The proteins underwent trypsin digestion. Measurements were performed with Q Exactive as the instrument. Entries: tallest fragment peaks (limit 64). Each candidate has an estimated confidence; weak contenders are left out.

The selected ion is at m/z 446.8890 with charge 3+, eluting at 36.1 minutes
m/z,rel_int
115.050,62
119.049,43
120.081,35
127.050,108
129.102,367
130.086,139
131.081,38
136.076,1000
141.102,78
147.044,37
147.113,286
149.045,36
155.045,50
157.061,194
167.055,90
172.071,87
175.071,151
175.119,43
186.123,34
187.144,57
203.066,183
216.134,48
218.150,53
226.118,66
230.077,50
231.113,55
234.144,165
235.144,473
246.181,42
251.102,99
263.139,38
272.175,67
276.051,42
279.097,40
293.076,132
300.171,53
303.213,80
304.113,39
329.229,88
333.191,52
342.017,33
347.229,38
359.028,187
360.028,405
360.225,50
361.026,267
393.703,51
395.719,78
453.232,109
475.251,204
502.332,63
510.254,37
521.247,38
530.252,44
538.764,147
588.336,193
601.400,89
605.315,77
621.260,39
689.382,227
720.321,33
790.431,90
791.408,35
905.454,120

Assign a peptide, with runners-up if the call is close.
  YVGNN[+0.9840]GKEEISK [0.99]

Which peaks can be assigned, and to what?
147.113 → y1+
234.144 → y2+
347.229 → y3+
605.315 → y5+
790.431 → y7+
395.719 → y7++
905.454 → y8+
453.232 → y8++
510.254 → y9++
538.764 → y10++
263.139 → b2+
129.102 → y1-H2O+
130.086 → y1-NH3+
216.134 → y2-H2O+
530.252 → y10-NH3++
235.144 → a2+
136.076 → imm(Y)

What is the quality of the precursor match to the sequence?
theoretical_mz=446.8894; error=-0.8 ppm.

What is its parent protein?
Tricalbin-3 (TCB3, Q03640), residues 897 to 908.

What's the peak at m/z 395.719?
The signal at m/z 395.719 is annotated y7++: the last 7 residues (GKEEISK), charge 2+.